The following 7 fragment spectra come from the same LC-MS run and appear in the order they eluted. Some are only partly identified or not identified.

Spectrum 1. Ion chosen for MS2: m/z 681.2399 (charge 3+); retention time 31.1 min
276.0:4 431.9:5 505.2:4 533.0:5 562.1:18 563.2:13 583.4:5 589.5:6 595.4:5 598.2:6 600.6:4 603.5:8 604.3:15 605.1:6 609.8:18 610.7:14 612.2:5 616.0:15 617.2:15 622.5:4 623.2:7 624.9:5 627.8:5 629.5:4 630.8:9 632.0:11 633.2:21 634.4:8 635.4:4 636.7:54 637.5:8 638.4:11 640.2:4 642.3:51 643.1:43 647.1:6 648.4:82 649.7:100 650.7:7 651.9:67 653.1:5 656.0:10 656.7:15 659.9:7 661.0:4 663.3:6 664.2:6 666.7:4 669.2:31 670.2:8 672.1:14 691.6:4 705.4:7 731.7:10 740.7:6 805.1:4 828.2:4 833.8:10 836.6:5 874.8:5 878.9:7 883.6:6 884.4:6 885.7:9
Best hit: EEENKS[Phospho]SS[Phospho]EGGDAGNDTR - 0.50; else EEENKSS[Phospho]S[Phospho]EGGDAGNDTR - 0.30; else EEENKS[Phospho]S[Phospho]SEGGDAGNDTR - 0.20
These differ only in where the modification sits.
Measured neutral mass: 2040.698 Da
Peak identities (top candidate):
276.0 4 y2
431.9 5 unknown
505.2 4 y4
533.0 5 unknown
562.1 18 y5
563.2 13 unknown
583.4 5 unknown
589.5 6 unknown
595.4 5 unknown
598.2 6 unknown
600.6 4 unknown
603.5 8 unknown
604.3 15 unknown
605.1 6 unknown
609.8 18 unknown
610.7 14 unknown
612.2 5 unknown
616.0 15 unknown
617.2 15 unknown
622.5 4 unknown
623.2 7 y12²⁺
624.9 5 unknown
627.8 5 unknown
629.5 4 unknown
630.8 9 unknown
632.0 11 unknown
633.2 21 y6
634.4 8 unknown
635.4 4 unknown
636.7 54 unknown
637.5 8 unknown
638.4 11 y17³⁺ or b11-H2O²⁺
640.2 4 unknown
642.3 51 unknown
643.1 43 unknown
647.1 6 unknown
648.4 82 p-H3PO4³⁺
649.7 100 unknown
650.7 7 unknown
651.9 67 unknown
653.1 5 unknown
656.0 10 unknown
656.7 15 b12-H3PO4²⁺
659.9 7 unknown
661.0 4 unknown
663.3 6 unknown
664.2 6 unknown
666.7 4 unknown
669.2 31 unknown
670.2 8 unknown
672.1 14 unknown
691.6 4 b13-H3PO4²⁺
705.4 7 unknown
731.7 10 b13-H2O²⁺
740.7 6 b13²⁺
805.1 4 y8
828.2 4 unknown
833.8 10 unknown
836.6 5 unknown
874.8 5 unknown
878.9 7 unknown
883.6 6 unknown
884.4 6 unknown
885.7 9 b17-H3PO4²⁺

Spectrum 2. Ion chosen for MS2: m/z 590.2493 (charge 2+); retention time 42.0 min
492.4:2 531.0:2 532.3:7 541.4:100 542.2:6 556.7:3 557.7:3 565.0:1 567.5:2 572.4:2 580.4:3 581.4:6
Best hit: S[Phospho]RSGSIIGS[Phospho]R - 0.15; else SRS[Phospho]GSIIGS[Phospho]R - 0.10; else SRSGS[Phospho]IIGS[Phospho]R - 0.10; else S[Phospho]RSGS[Phospho]IIGSR - 0.10; else none of these - 0.55
These differ only in where the modification sits.
Measured neutral mass: 1178.484 Da
Peak identities (top candidate):
492.4 2 unknown
531.0 2 unknown
532.3 7 unknown
541.4 100 p-H3PO4²⁺
542.2 6 unknown
556.7 3 unknown
557.7 3 unknown
565.0 1 unknown
567.5 2 unknown
572.4 2 unknown
580.4 3 unknown
581.4 6 p-H2O²⁺

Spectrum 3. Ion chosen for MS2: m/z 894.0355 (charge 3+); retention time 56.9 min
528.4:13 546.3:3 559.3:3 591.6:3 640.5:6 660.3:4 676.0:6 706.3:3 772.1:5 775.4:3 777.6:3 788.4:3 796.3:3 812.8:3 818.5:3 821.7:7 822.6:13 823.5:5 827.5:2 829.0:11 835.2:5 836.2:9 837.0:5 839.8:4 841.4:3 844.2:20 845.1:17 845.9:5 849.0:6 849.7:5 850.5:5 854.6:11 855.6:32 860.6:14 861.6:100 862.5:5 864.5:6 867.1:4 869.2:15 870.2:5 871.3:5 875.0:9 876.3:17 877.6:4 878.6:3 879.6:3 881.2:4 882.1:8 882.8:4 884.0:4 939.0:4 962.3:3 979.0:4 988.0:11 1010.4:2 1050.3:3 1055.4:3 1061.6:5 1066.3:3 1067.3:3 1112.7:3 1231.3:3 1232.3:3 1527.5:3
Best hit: LQSTEFS[Phospho]PSGSEAGS[Phospho]PGLQNGEGQR - 0.75; else LQSTEFSPS[Phospho]GSEAGS[Phospho]PGLQNGEGQR - 0.05; else LQSTEFSPSGS[Phospho]EAGS[Phospho]PGLQNGEGQR - 0.05; else none of these - 0.15
These differ only in where the modification sits.
Measured neutral mass: 2679.085 Da
Peak identities (top candidate):
528.4 13 y10²⁺
546.3 3 y5
559.3 3 b5
591.6 3 unknown
640.5 6 y12²⁺
660.3 4 y6
676.0 6 y13²⁺
706.3 3 b6
772.1 5 unknown
775.4 3 unknown
777.6 3 unknown
788.4 3 y7
796.3 3 unknown
812.8 3 unknown
818.5 3 unknown
821.7 7 unknown
822.6 13 unknown
823.5 5 unknown
827.5 2 unknown
829.0 11 unknown
835.2 5 unknown
836.2 9 unknown
837.0 5 unknown
839.8 4 unknown
841.4 3 b17-H3PO4²⁺
844.2 20 unknown
845.1 17 unknown
845.9 5 unknown
849.0 6 unknown
849.7 5 unknown
850.5 5 unknown
854.6 11 unknown
855.6 32 y17²⁺ or y18-H3PO4²⁺
860.6 14 unknown
861.6 100 p-H3PO4³⁺
862.5 5 unknown
864.5 6 unknown
867.1 4 unknown
869.2 15 unknown
870.2 5 unknown
871.3 5 unknown
875.0 9 unknown
876.3 17 unknown
877.6 4 unknown
878.6 3 unknown
879.6 3 unknown
881.2 4 unknown
882.1 8 unknown
882.8 4 unknown
884.0 4 unknown
939.0 4 y19-H3PO4²⁺
962.3 3 unknown
979.0 4 unknown
988.0 11 y19²⁺
1010.4 2 unknown
1050.3 3 unknown
1055.4 3 y10
1061.6 5 y20²⁺
1066.3 3 unknown
1067.3 3 unknown
1112.7 3 unknown
1231.3 3 unknown
1232.3 3 unknown
1527.5 3 b15-H3PO4

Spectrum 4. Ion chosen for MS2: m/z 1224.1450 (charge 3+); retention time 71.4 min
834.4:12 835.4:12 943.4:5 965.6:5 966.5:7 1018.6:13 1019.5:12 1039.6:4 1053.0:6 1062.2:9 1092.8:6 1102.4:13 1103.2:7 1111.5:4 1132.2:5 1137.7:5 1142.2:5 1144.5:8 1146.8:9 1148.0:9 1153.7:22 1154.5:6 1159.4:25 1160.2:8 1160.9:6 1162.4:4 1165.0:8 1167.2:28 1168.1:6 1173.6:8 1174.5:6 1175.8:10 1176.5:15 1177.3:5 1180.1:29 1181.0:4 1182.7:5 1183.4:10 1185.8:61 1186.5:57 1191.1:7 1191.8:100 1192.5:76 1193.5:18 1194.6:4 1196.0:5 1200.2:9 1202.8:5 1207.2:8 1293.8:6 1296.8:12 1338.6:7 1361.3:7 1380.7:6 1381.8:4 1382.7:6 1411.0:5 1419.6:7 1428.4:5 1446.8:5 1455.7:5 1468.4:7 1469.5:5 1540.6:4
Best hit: GPSS[Phospho]QEDESGGLEDS[Phospho]PDRGAC[Carbamidomethyl]STPEMPQFESVK - 0.35; else GPS[Phospho]SQEDESGGLEDS[Phospho]PDRGAC[Carbamidomethyl]STPEMPQFESVK - 0.30; else GPSSQEDES[Phospho]GGLEDS[Phospho]PDRGAC[Carbamidomethyl]STPEMPQFESVK - 0.10; else none of these - 0.25
These differ only in where the modification sits.
Measured neutral mass: 3669.413 Da
Peak identities (top candidate):
834.4 12 y7
835.4 12 unknown
943.4 5 unknown
965.6 5 unknown
966.5 7 unknown
1018.6 13 y18²⁺
1019.5 12 unknown
1039.6 4 unknown
1053.0 6 y19-H3PO4²⁺
1062.2 9 unknown
1092.8 6 unknown
1102.4 13 y19²⁺
1103.2 7 unknown
1111.5 4 unknown
1132.2 5 unknown
1137.7 5 unknown
1142.2 5 unknown
1144.5 8 unknown
1146.8 9 b21²⁺
1148.0 9 unknown
1153.7 22 unknown
1154.5 6 unknown
1159.4 25 y20²⁺
1160.2 8 unknown
1160.9 6 unknown
1162.4 4 unknown
1165.0 8 unknown
1167.2 28 unknown
1168.1 6 unknown
1173.6 8 y10-H2O
1174.5 6 y10-H2O iso1
1175.8 10 unknown
1176.5 15 unknown
1177.3 5 unknown
1180.1 29 unknown
1181.0 4 unknown
1182.7 5 unknown
1183.4 10 unknown
1185.8 61 unknown
1186.5 57 unknown
1191.1 7 unknown
1191.8 100 p-H3PO4³⁺
1192.5 76 unknown
1193.5 18 unknown
1194.6 4 unknown
1196.0 5 unknown
1200.2 9 unknown
1202.8 5 unknown
1207.2 8 unknown
1293.8 6 unknown
1296.8 12 unknown
1338.6 7 unknown
1361.3 7 unknown
1380.7 6 unknown
1381.8 4 unknown
1382.7 6 unknown
1411.0 5 unknown
1419.6 7 unknown
1428.4 5 unknown
1446.8 5 unknown
1455.7 5 unknown
1468.4 7 b14
1469.5 5 b14 iso1
1540.6 4 unknown

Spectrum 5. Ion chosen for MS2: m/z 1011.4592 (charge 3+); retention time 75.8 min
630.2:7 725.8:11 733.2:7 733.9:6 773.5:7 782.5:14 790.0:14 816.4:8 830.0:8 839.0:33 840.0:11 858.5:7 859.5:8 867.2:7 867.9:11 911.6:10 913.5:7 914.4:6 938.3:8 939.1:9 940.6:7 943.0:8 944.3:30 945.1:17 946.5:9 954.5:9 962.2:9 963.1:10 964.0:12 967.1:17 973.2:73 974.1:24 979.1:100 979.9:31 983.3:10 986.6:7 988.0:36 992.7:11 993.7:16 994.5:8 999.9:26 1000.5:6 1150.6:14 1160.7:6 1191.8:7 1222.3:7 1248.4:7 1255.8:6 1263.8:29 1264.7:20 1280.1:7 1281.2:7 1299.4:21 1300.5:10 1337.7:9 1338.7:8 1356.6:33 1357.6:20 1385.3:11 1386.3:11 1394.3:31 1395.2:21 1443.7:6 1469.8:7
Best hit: DSHS[Phospho]PEGSTATYHLLGPQEEGEGVLDVK - 0.50; else DSHSPEGS[Phospho]TATYHLLGPQEEGEGVLDVK - 0.20; else DS[Phospho]HSPEGSTATYHLLGPQEEGEGVLDVK - 0.15; else DSHSPEGSTAT[Phospho]YHLLGPQEEGEGVLDVK - 0.05
These differ only in where the modification sits.
Measured neutral mass: 3031.356 Da
Peak identities (top candidate):
630.2 7 y6
725.8 11 b13²⁺ or b21-H3PO4³⁺
733.2 7 unknown
733.9 6 unknown
773.5 7 unknown
782.5 14 unknown
790.0 14 b7
816.4 8 y8
830.0 8 unknown
839.0 33 b15²⁺
840.0 11 unknown
858.5 7 unknown
859.5 8 unknown
867.2 7 unknown
867.9 11 unknown
911.6 10 unknown
913.5 7 unknown
914.4 6 unknown
938.3 8 unknown
939.1 9 unknown
940.6 7 unknown
943.0 8 unknown
944.3 30 y26³⁺
945.1 17 unknown
946.5 9 unknown
954.5 9 unknown
962.2 9 unknown
963.1 10 unknown
964.0 12 unknown
967.1 17 unknown
973.2 73 y27³⁺
974.1 24 unknown
979.1 100 p-H3PO4³⁺
979.9 31 unknown
983.3 10 y18-H2O²⁺
986.6 7 unknown
988.0 36 unknown
992.7 11 y18²⁺
993.7 16 unknown
994.5 8 unknown
999.9 26 unknown
1000.5 6 unknown
1150.6 14 y22²⁺
1160.7 6 unknown
1191.8 7 unknown
1222.3 7 unknown
1248.4 7 unknown
1255.8 6 unknown
1263.8 29 y24²⁺
1264.7 20 unknown
1280.1 7 b24²⁺
1281.2 7 unknown
1299.4 21 y12
1300.5 10 y12 iso1
1337.7 9 unknown
1338.7 8 unknown
1356.6 33 y13
1357.6 20 y13 iso1
1385.3 11 unknown
1386.3 11 unknown
1394.3 31 b26²⁺ or b27-H3PO4²⁺
1395.2 21 unknown
1443.7 6 b27²⁺
1469.8 7 unknown

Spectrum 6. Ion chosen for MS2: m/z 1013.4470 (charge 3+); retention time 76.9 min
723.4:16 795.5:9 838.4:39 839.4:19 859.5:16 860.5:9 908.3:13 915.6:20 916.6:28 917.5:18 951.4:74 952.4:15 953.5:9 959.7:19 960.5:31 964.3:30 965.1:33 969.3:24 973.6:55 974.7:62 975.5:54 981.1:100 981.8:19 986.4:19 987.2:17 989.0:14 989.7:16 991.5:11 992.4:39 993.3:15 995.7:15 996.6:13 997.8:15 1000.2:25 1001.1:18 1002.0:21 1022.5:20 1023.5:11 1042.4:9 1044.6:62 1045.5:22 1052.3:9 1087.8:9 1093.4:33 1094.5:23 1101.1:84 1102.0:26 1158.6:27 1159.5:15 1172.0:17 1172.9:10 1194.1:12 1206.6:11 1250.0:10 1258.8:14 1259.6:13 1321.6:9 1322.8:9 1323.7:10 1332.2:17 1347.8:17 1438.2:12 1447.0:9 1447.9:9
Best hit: KSEPSS[Phospho]PDHGSSAIEQDLAALDAEM[Oxidation]TQK - 0.65; else KSEPS[Phospho]SPDHGSSAIEQDLAALDAEM[Oxidation]TQK - 0.20; else KS[Phospho]EPSSPDHGSSAIEQDLAALDAEM[Oxidation]TQK - 0.15
These differ only in where the modification sits.
Measured neutral mass: 3037.319 Da
Peak identities (top candidate):
723.4 16 y6
795.5 9 b15²⁺
838.4 39 y7
839.4 19 y7 iso1
859.5 16 b16²⁺
860.5 9 unknown
908.3 13 b8
915.6 20 unknown
916.6 28 unknown
917.5 18 unknown
951.4 74 y8
952.4 15 y8 iso1
953.5 9 unknown
959.7 19 unknown
960.5 31 unknown
964.3 30 unknown
965.1 33 unknown
969.3 24 y18²⁺
973.6 55 b18²⁺
974.7 62 unknown
975.5 54 unknown
981.1 100 p-H3PO4³⁺
981.8 19 unknown
986.4 19 unknown
987.2 17 unknown
989.0 14 unknown
989.7 16 unknown
991.5 11 unknown
992.4 39 unknown
993.3 15 unknown
995.7 15 b20-H3PO4²⁺
996.6 13 unknown
997.8 15 y19²⁺
1000.2 25 unknown
1001.1 18 unknown
1002.0 21 unknown
1022.5 20 y9
1023.5 11 y9 iso1
1042.4 9 unknown
1044.6 62 b20²⁺
1045.5 22 unknown
1052.3 9 unknown
1087.8 9 unknown
1093.4 33 y10
1094.5 23 y10 iso1
1101.1 84 b21²⁺
1102.0 26 unknown
1158.6 27 b22²⁺
1159.5 15 unknown
1172.0 17 y22²⁺
1172.9 10 unknown
1194.1 12 b23²⁺
1206.6 11 y11
1250.0 10 unknown
1258.8 14 b24²⁺
1259.6 13 unknown
1321.6 9 y12
1322.8 9 unknown
1323.7 10 unknown
1332.2 17 b25²⁺
1347.8 17 y25²⁺
1438.2 12 unknown
1447.0 9 unknown
1447.9 9 unknown

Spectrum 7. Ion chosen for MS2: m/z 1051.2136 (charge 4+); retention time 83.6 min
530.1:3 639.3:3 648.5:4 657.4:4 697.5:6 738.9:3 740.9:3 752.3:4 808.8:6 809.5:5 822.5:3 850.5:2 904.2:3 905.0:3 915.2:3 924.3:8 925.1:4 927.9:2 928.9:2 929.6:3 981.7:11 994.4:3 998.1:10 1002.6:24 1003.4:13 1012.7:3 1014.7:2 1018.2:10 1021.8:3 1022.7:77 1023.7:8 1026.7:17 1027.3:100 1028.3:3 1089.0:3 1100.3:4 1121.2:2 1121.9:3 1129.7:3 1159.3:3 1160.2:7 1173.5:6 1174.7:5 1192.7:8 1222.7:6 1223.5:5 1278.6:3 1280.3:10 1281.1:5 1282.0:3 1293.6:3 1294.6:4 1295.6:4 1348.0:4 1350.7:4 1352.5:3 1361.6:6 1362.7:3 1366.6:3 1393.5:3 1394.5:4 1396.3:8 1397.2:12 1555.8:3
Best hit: [Gln->pyro-Glu]-QS[Phospho]PDHPTLGASVLHITENGPTEVDYS[Phospho]PSDIQDSSLSHK - 0.30; else [Gln->pyro-Glu]-QS[Phospho]PDHPTLGASVLHITENGPTEVDYSPS[Phospho]DIQDSSLSHK - 0.15; else [Gln->pyro-Glu]-QS[Phospho]PDHPTLGASVLHITENGPTEVDYSPSDIQDSSLS[Phospho]HK - 0.10; else [Gln->pyro-Glu]-QS[Phospho]PDHPTLGASVLHITENGPTEVDYSPSDIQDSS[Phospho]LSHK - 0.10; else none of these - 0.35
These differ only in where the modification sits.
Measured neutral mass: 4200.825 Da
Peak identities (top candidate):
530.1 3 unknown
639.3 3 unknown
648.5 4 unknown
657.4 4 unknown
697.5 6 unknown
738.9 3 unknown
740.9 3 unknown
752.3 4 unknown
808.8 6 unknown
809.5 5 unknown
822.5 3 unknown
850.5 2 unknown
904.2 3 unknown
905.0 3 unknown
915.2 3 unknown
924.3 8 unknown
925.1 4 unknown
927.9 2 unknown
928.9 2 unknown
929.6 3 unknown
981.7 11 unknown
994.4 3 unknown
998.1 10 unknown
1002.6 24 unknown
1003.4 13 unknown
1012.7 3 unknown
1014.7 2 y9
1018.2 10 unknown
1021.8 3 unknown
1022.7 77 unknown
1023.7 8 unknown
1026.7 17 p-H3PO4⁴⁺
1027.3 100 unknown
1028.3 3 unknown
1089.0 3 unknown
1100.3 4 unknown
1121.2 2 unknown
1121.9 3 unknown
1129.7 3 unknown
1159.3 3 unknown
1160.2 7 unknown
1173.5 6 unknown
1174.7 5 unknown
1192.7 8 y33³⁺
1222.7 6 b23²⁺
1223.5 5 unknown
1278.6 3 unknown
1280.3 10 b24²⁺
1281.1 5 unknown
1282.0 3 unknown
1293.6 3 y23²⁺
1294.6 4 unknown
1295.6 4 unknown
1348.0 4 unknown
1350.7 4 unknown
1352.5 3 unknown
1361.6 6 b25²⁺
1362.7 3 unknown
1366.6 3 b13
1393.5 3 unknown
1394.5 4 unknown
1396.3 8 b26-H3PO4²⁺
1397.2 12 unknown
1555.8 3 unknown

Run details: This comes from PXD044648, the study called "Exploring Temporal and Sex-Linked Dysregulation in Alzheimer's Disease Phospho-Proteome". The sample was obtained from Mus musculus. Conditions of this sample: material: hippocampus; time: 9 months of age; extract: TiO2-enriched phosphopeptides. Proteins were subjected to digestion with trypsin. Spectra were acquired by CID fragmentation; the instrument was LTQ Orbitrap Elite. Fragment masses are of low resolution, good to about 0.5 m/z.